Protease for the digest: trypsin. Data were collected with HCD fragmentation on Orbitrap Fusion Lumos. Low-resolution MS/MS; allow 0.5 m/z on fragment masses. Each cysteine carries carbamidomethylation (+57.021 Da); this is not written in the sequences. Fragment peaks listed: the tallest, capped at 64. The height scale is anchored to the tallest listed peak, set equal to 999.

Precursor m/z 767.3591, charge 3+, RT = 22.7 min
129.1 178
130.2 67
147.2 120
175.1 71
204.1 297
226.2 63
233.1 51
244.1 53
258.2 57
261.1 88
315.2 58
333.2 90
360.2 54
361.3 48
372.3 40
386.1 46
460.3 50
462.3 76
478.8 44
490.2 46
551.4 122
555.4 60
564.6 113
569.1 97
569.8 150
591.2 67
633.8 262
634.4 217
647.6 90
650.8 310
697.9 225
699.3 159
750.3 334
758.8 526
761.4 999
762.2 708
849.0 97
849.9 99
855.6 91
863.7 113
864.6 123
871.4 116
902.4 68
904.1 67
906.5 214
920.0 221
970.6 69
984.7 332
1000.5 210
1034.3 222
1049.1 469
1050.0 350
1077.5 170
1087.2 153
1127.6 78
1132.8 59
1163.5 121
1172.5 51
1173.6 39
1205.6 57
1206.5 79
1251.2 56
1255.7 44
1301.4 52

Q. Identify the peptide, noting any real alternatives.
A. NASRIESLEHEKADEEEEGK (secure)

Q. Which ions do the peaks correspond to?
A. 129.1 y1-H2O, 147.2 y1, 204.1 y2, 315.2 y3-H2O, 333.2 y3, 462.3 y4, 591.2 y5, 633.8 b11++, 650.8 y11++, 697.9 b12++, 761.4 precursor-H2O+++, 855.6 b15++, 906.5 y8, 920.0 b16++, 984.7 b17++, 1000.5 b9, 1034.3 y9, 1049.1 b18++, 1077.5 b19++, 1163.5 y10

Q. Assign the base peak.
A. Ion precursor-H2O+++ is the peak at m/z 761.4: the whole peptide after loss of water.